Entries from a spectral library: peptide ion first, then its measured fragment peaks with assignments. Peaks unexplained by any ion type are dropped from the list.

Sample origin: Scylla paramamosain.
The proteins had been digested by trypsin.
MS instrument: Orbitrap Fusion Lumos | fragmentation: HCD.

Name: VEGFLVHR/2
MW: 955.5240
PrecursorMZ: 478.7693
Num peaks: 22
102.055 13 imm E
110.071 52 imm H
112.087 8 imm R-NH3
120.081 42 imm F
158.092 16 y1-NH3
175.119 100 y1
201.123 49 a2
229.118 21 b2
237.134 6 internal-VH
286.140 9 b3
295.151 19 y2-NH3
312.178 22 y2
318.181 7 internal-GFL
334.139 6 internal-EGF
394.220 6 y3-NH3
411.246 24 y3
524.330 24 y4
671.396 8 y5
711.392 7 y6-NH3
728.419 73 y6
839.453 7 y7-H2O
857.462 34 y7
Reliability: near certain

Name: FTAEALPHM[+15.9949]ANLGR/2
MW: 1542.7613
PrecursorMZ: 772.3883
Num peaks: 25
110.071 20 imm H
120.081 22 imm F
158.092 5 y1-NH3
175.119 17 y1
221.129 11 a2
231.113 24 b2-H2O
249.123 8 b2
272.124 15 internal-AEA
284.124 5 internal-TAE-H2O
302.135 9 internal-TAE
302.150 16 b3-H2O
320.160 5 b3
373.172 7 internal-TAEA
375.704 8 y7-CH4SO++
407.703 9 y7++
449.201 5 b4
530.304 11 y5
613.341 19 y6-CH4SO
750.401 13 y7-CH4SO
847.453 100 y8-CH4SO
911.450 12 y8
960.537 13 y9-CH4SO
1031.574 13 y10-CH4SO
1160.616 7 y11-CH4SO
1231.652 9 y12-CH4SO
Reliability: near certain